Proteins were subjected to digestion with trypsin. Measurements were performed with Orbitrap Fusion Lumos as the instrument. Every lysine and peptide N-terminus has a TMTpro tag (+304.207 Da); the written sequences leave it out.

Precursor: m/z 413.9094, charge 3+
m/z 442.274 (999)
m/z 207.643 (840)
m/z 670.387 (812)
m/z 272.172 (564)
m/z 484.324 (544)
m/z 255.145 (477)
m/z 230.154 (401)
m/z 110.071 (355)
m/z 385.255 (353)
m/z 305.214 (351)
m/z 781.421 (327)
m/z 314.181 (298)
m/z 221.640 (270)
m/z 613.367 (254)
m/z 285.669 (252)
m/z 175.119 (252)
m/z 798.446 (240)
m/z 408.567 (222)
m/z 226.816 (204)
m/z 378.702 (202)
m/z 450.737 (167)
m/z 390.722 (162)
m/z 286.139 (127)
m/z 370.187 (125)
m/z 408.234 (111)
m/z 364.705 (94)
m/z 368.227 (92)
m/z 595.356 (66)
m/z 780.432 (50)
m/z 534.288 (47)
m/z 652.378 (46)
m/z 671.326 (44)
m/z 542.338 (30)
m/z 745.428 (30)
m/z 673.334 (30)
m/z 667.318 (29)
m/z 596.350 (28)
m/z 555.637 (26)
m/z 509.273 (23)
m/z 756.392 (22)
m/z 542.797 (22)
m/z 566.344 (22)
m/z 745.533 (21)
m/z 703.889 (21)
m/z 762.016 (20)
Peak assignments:
  442.274 b1
  670.387 y6
  272.172 y2
  484.324 y4
  255.145 y2-NH3
  110.071 H immonium
  385.255 y3
  305.214 cleaved tag
  781.421 y7-NH3
  314.181 b3 2+
  221.640 b1 2+
  613.367 y5
  285.669 b2 2+
  175.119 y1
  798.446 y7
  378.702 b4 2+
  390.722 y7-H2O 2+
  286.139 int(GEV)
  370.187 b4-NH3 2+
  408.234 parent-NH3 3+
  368.227 y3-NH3
  595.356 y5-H2O
  780.432 y7-H2O
  652.378 y6-H2O
  542.338 a2
  756.392 b4
Best candidate: HQGEVLPR (almost certain, 99%)
Molecular formula: C48[13C]7H91N15[15N]2O15 | Precursor mass error: +0.6 ppm | Intensity explained: 76% | Cleavages seen: 7 of 7